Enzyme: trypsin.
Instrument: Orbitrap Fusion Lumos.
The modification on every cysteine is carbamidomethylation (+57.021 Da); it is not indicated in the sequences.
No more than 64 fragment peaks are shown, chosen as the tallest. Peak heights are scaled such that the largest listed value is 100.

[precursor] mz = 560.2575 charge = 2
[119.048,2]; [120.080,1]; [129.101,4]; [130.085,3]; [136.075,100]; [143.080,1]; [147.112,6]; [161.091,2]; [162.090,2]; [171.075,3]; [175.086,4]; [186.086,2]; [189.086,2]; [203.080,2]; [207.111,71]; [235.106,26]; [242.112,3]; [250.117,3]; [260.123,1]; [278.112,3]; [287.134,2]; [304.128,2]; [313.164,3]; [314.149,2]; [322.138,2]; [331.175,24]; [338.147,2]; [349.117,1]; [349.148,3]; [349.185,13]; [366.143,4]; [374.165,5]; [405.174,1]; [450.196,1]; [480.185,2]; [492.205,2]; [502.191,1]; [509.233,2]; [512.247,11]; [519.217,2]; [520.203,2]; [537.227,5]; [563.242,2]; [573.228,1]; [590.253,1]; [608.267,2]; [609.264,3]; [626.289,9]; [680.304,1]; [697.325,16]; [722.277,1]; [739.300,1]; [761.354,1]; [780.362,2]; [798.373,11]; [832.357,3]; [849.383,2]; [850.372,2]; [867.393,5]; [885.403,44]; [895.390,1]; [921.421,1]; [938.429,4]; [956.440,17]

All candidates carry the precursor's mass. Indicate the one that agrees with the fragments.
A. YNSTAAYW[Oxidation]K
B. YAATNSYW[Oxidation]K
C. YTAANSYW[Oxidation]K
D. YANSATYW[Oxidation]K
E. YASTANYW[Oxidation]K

E: YASTANYW[Oxidation]K. b and y ion matches: 7 for A, 7 for B, 5 for C, 8 for D and 11 for E.

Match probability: 90%
Peaks accounted for: [(136.075, "Y immonium"), (207.111, "a2"), (885.403, "y7"), (235.106, "b2"), (331.175, "y2-H2O"), (956.440, "y8"), (697.325, "y5"), (349.185, "y2"), (798.373, "y6"), (512.247, "y3"), (626.289, "y4"), (147.112, "y1"), (374.165, "int STAN"), (867.393, "y7-H2O"), (366.143, "int YW[Oxidation]"), (938.429, "y8-H2O"), (129.101, "y1-H2O"), (242.112, "int AST-H2O"), (609.264, "y4-NH3"), (130.085, "y1-NH3"), (171.075, "int ST-H2O"), (278.112, "int NY"), (250.117, "int NY-CO"), (349.148, "int ANY"), (480.185, "int NYW[Oxidation]"), (304.128, "b3-H2O"), (189.086, "int ST"), (322.138, "b3"), (287.134, "int TAN"), (608.267, "b6"), (186.086, "int AN"), (338.147, "int YW[Oxidation]-CO"), (161.091, "int ST-CO"), (780.362, "y6-H2O"), (450.196, "int TANY"), (590.253, "b6-H2O"), (405.174, "b4-H2O"), (260.123, "int AST"), (680.304, "y5-NH3")]